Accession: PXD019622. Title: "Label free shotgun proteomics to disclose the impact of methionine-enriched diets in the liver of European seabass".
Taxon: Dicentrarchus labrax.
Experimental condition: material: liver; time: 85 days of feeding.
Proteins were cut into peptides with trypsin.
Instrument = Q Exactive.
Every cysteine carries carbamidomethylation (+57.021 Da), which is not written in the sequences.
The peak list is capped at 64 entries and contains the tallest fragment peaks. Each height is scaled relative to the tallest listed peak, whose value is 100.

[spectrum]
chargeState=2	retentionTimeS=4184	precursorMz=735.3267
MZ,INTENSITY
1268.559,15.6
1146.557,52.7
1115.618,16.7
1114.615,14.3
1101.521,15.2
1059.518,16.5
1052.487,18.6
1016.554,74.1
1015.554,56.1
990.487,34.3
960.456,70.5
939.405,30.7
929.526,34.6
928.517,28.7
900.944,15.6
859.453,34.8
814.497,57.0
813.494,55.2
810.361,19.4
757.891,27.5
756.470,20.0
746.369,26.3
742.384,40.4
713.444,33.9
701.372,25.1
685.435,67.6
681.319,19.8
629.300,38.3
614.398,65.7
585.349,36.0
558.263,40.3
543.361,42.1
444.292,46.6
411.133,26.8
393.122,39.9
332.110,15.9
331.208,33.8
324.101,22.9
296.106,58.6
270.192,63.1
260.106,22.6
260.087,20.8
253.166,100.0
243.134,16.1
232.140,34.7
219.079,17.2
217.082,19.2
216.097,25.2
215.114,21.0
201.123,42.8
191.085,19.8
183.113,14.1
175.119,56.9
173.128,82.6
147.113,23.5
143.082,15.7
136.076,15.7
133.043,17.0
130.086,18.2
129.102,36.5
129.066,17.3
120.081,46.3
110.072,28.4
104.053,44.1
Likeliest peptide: CYSVSMLAGPNDR
Estimated confidence: 99%
Modified residues: only the fixed ones; Chemical formula: C60H96N18O21S2; Calculated mass: 1468.6439 Da; Explained intensity: 24%; Backbone bonds with an ion: 7 of 12; Protein: Ubiquitin recognition factor in ER-associated degradation protein 1 (A0A8C4E2H9); Location: 32-44; Organism: Dicentrarchus labrax; Precursor neutral mass: 1468.639 Da; Residues the ladder does not order: C1-Y2, S5-M6, G9-D12
Peaks accounted for: y1 = 175.119, y5 = 558.263, y6 = 629.300, y7 = 742.384, y9 = 960.456, y10 = 1059.518, y11 = 1146.557, b2 = 324.101, b3 = 411.133, b3-H2O = 393.122, a1 = 133.043, a2 = 296.106, imm. M = 104.053, imm. Y = 136.076